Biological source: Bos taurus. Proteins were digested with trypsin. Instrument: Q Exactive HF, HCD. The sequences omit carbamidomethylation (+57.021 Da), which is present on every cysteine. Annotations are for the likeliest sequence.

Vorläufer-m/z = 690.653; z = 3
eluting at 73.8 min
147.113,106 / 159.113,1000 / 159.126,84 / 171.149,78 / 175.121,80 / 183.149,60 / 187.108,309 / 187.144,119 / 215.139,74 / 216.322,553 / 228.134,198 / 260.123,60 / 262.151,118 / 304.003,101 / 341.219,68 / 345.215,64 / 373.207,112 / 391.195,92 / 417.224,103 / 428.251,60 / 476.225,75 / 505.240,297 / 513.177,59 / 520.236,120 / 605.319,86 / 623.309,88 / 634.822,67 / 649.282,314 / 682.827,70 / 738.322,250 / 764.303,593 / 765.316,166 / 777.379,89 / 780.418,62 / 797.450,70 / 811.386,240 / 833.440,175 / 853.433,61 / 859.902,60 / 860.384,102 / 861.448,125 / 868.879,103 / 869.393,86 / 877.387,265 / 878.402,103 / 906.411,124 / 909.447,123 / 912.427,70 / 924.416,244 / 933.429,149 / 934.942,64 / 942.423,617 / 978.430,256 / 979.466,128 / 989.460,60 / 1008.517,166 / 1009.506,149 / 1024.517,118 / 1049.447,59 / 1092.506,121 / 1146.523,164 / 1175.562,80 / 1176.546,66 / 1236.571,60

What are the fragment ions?
y1 +R 175.121
y2 +S 262.151
y3 +E 391.195
y4 +E 520.236
y5 +E 649.282
y6 +D 764.303
y7 +L 877.387
y8 +T 978.430
y10 +PA 1146.523
y14(2+) 811.386
y15(2+) +D 868.879
y16(2+) +F 942.423
b2 +SV 187.108
b8 924.416
b10 +PA 1092.506
y15-NH3(2+) 860.384
y16-H2O(2+) 933.429
b8-H2O 906.411
b11-H2O 1175.562
b11-NH3 1176.546
a2 159.113
internal TL-CO 187.144
internal TL 215.139
internal FDGR 476.225

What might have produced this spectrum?
  SVFDGRFDPATLDEEESR	99%